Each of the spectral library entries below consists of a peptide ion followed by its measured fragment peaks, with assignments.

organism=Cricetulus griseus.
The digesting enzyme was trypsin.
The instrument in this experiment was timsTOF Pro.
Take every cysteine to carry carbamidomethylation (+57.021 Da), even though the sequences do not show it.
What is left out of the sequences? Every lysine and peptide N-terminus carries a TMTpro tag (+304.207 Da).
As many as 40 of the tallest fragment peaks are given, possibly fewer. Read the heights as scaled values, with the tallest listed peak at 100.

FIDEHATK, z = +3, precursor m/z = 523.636
    110.072/92 (Imm-H)
    122.071/3
    136.087/6
    149.094/3
    172.081/3
    178.151/3
    181.108/2
    205.102/3
    229.096/5
    231.113/5
    237.124/9
    239.151/43
    241.160/8
    245.128/4
    248.121/2
    253.244/58
    255.250/81
    259.264/82
    261.270/71
    265.282/93
    267.290/100
    293.182/6
    295.160/6
    305.214/8 (intact tag)
    317.234/3
    349.185/2
    351.164/7
    389.315/2
    414.275/3
    424.289/4 (a_1)
    442.274/4
    451.313/2 (y_1)
    452.281/8 (b_1)
    552.367/5 (y_2)
    565.369/4 (b_2)
    614.299/3
    623.404/5 (y_3)
    680.393/21 (b_3)
    781.445/8 (a_4)
    809.431/7 (b_4)
Confidence: 0.99